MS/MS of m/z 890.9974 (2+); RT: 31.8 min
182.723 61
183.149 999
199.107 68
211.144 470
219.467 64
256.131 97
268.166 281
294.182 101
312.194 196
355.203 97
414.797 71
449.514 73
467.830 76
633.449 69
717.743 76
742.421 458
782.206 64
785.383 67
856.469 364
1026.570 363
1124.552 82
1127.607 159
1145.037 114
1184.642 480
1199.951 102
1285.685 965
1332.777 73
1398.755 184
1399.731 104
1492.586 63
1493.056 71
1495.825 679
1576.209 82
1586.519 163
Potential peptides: {"ATIPITGTGINPARSLGAA": 0.90}
Chemical formula: C77H133N23O25; Calculated monoisotopic mass: 1779.9843 Da; Precursor mass error: -2.3 ppm; Matched intensity: 74%; Neutral mass: 1779.980 Da; Order not shown by the fragments: A1-I3, P4-I5, G9-I10, P12-A19
Interpreted peaks: 183.149 = int IP-CO; 1285.685 = y14; 1495.825 = y16; 1184.642 = y13; 211.144 = int IP; 742.421 = y8; 856.469 = y9; 1026.570 = y11; 268.166 = b3-H2O; 312.194 = int TIP; 1127.607 = y12; 294.182 = int TIP-H2O

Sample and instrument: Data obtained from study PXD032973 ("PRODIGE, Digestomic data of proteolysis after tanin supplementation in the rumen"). The sample under study is from Medicago x varia. Keep in mind that nobody digested this sample with a protease before measuring it.